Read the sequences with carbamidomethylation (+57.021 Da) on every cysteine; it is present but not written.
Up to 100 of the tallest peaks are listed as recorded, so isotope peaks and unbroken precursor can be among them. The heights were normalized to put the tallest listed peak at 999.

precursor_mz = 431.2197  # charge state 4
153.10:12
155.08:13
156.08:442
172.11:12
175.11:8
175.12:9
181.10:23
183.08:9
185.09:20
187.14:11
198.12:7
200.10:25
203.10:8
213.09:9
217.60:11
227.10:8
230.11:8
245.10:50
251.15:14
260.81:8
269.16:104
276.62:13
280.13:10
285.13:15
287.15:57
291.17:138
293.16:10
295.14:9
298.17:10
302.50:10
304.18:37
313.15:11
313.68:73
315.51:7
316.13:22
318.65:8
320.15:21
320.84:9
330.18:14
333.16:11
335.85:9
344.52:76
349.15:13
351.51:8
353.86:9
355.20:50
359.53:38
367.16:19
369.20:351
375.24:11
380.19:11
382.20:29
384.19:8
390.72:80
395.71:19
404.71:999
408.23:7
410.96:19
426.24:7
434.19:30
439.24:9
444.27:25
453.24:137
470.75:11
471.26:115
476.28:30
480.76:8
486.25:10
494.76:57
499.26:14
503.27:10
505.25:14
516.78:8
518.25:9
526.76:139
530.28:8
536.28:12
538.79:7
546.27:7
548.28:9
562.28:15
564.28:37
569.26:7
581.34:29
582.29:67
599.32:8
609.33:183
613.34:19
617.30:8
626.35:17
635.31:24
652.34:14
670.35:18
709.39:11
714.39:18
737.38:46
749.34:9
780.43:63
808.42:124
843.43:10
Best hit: FRPAHQAPM[Oxidation]AQTTIH, probability 0.99
Modified residues: oxidation on M9 | Calculated monoisotopic mass: 1720.8468 Da | Error: +1.7 ppm | Bond coverage: 10 of 14 | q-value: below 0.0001 | From protein: Galectin-9 (Lgals9, O08573) | Observed mass: 1720.850 Da | Order taken from the database: F1-R2, P3-H5
Matched peaks: 156.08 y1, 269.16 y2, 471.26 y4, 599.32 y5, 670.35 y6, 304.18 b2, 609.33 b5, 737.38 b6, 369.20 b6(2+), 808.42 b7, 404.71 b7(2+), 453.24 b8(2+), 302.50 b8(3+), 526.76 b9(2+), 351.51 b9(3+), 562.28 b10(2+), 251.15 y2-H2O, 582.29 y5-NH3, 652.34 y6-H2O, 287.15 b2-NH3, 395.71 b7-H2O(2+), 518.25 b9-NH3(2+), 617.30 b11-H2O(2+), 709.39 a6, 780.43 a7, 172.11 QA-CO internal, 175.11 TT-CO internal, 185.09 TT-H2O internal, 200.10 QA internal, 203.10 TT internal, 230.11 QT internal, 245.10 PM[Oxidation] internal, 316.13 APM[Oxidation] internal, 505.25 PAHQA internal

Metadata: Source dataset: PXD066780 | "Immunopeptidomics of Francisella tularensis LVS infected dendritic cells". No protease step here; the peptides were measured undigested. Note that the instrument was Q Exactive.